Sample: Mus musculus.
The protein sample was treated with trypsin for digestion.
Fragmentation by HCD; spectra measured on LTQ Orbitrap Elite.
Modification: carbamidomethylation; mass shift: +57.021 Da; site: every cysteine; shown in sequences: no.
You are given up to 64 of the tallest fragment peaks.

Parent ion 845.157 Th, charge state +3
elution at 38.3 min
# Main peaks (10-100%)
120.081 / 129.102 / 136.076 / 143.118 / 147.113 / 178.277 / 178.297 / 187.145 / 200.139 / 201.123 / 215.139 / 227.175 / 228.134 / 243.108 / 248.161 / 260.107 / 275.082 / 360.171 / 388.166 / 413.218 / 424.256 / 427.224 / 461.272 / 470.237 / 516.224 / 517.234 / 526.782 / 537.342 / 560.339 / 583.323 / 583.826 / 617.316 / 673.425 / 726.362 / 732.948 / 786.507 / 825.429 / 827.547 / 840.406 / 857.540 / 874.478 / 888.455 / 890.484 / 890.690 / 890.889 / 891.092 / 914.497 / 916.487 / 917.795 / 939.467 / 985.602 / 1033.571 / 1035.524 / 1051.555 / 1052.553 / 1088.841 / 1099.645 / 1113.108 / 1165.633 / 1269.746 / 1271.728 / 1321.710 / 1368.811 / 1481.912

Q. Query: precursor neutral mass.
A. Result 2532.449 Da; calc: (m/z − 1.00728) × 3.

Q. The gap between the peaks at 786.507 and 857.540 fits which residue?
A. It works out to 71.033, which fits alanine (A) (residue mass 71.037).

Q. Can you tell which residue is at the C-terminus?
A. K, that is, lysine.

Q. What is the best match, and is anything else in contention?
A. CGGIQPLVNLLVGINQALLVNVTK
ID confidence: high, 99%
Alternatives: n/a

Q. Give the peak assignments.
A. {"129.102": "y1-H2O", "147.113": "y1", "200.139": "int NL-CO", "201.123": "int VT", "227.175": "int LL", "228.134": "int NL", "243.108": "int NQ", "248.161": "y2", "275.082": "b3", "360.171": "a4", "388.166": "b4", "424.256": "int PLVN", "461.272": "y4", "516.224": "b5", "537.342": "int PLVNL", "560.339": "y5", "673.425": "y6", "726.362": "b7", "732.948": "y14-NH3²⁺", "786.507": "y7", "825.429": "b8", "857.540": "y8", "939.467": "b9", "985.602": "y9", "1035.524": "b10-NH3", "1052.553": "b10", "1099.645": "y10", "1165.633": "b11", "1269.746": "y12", "1321.710": "b13", "1368.811": "y13", "1481.912": "y14"}

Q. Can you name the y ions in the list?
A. y1, y2, y4, y5, y6, y7, y8, y9, y10, y12, y13 and y14.

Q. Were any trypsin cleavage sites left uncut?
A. Count: 0.